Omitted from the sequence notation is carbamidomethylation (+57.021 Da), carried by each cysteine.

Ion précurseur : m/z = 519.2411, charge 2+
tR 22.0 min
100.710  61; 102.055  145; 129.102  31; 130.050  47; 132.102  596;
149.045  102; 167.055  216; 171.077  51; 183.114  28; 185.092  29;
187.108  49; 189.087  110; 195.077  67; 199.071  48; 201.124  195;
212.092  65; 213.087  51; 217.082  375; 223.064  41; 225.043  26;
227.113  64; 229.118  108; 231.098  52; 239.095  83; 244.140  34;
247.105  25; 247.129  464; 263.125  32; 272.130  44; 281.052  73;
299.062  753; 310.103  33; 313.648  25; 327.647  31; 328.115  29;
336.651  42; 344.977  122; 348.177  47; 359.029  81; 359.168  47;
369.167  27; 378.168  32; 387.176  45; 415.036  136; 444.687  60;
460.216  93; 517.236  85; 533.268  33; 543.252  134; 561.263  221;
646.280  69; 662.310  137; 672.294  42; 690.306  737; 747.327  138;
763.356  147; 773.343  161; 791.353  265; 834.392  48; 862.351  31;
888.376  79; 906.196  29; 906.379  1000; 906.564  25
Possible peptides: {"SRDTTETDL": 0.99}
Formula: C40H68N12O20 | Calculated monoisotopic mass: 1036.4673 Da | Mass error: +0.4 ppm | Share of listed intensity explained: 65% | Backbone bonds with an ion: 7 of 8 | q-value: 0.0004 | Protein match: von Willebrand factor A domain-containing protein 8 (VWA8, A3KMH1) | Residues: 137-145 | Protein's organism: Homo sapiens | Observed mass: 1036.468 Da
Peak annotations: b8 = 906.379 | b6 = 690.306 | y1 = 132.102 | y2 = 247.129 | int(DT) = 217.082 | b7 = 791.353 | b5 = 561.263 | b7-H2O = 773.343 | a7 = 763.356 | imm(E) = 102.055 | a6 = 662.310 | b5-H2O = 543.252 | int(DT-CO) = 189.087 | y2-H2O = 229.118 | b4 = 460.216 | b8-H2O = 888.376 | b2-NH3 = 227.113 | b8-H2O^2+ = 444.687 | int(TE) = 231.098 | int(TE-H2O) = 213.087 | int(DT-H2O) = 199.071 | y3 = 348.177 | b3 = 359.168 | b7-H2O^2+ = 387.176 | b5-H2O^2+ = 272.130 | b6-H2O^2+ = 336.651 | b6-H2O = 672.294 | b2 = 244.140 | a5 = 533.268

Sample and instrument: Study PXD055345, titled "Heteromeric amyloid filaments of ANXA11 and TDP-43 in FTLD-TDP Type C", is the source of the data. Organism: Homo sapiens. Conditions of this sample: material: prefrontal cortex, sarkosyl-insoluble filament extract; clinical group: FTLD-TDP type C; extract: sarkosyl-insoluble, chymotrypsin digest; fraction: 5. Proteins were cut into peptides with chymotrypsin. For these measurements the instrument was Q Exactive Plus and fragmentation was done by HCD.